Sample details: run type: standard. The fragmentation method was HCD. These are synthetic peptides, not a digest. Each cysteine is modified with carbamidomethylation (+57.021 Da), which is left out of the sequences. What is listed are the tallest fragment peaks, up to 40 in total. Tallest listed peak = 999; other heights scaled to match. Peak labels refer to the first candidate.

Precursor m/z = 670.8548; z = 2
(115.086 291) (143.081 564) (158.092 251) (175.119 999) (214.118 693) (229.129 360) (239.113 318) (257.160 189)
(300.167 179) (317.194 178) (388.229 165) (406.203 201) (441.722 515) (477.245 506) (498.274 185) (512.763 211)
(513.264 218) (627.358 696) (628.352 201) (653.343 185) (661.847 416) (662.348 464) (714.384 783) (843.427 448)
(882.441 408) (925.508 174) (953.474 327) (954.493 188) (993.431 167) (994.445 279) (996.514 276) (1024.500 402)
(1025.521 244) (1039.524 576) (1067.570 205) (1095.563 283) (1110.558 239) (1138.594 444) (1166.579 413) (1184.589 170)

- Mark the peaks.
  175.119  y1
317.194  y3
388.229  y4
627.358  y7
714.384  y8
843.427  y9
143.081  b2
214.118  b3
498.274  b6
406.203  b9^2
882.441  b10
441.722  b10^2
953.474  b11
477.245  b11^2
1024.500  b12
512.763  b12^2
1095.563  b13
1166.579  b14
158.092  y1-NH3
229.129  y2-NH3
300.167  y3-NH3
1039.524  y11-NH3
1110.558  y12-NH3
115.086  a2
996.514  a12
1138.594  a14
661.847  parent-H2O^2
662.348  parent-NH3^2
513.264  b12^2+i

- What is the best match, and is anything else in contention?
  AAAAGRESPAAAAAR
Est. probability: 99%

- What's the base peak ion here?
  m/z 175.119: y1, the last residue (R), charge 1+.

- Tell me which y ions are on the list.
  y1, y3, y4, y7, y8 and y9.

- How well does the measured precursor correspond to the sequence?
  The m/z calculates to 670.8551, so the error is -0.5 ppm.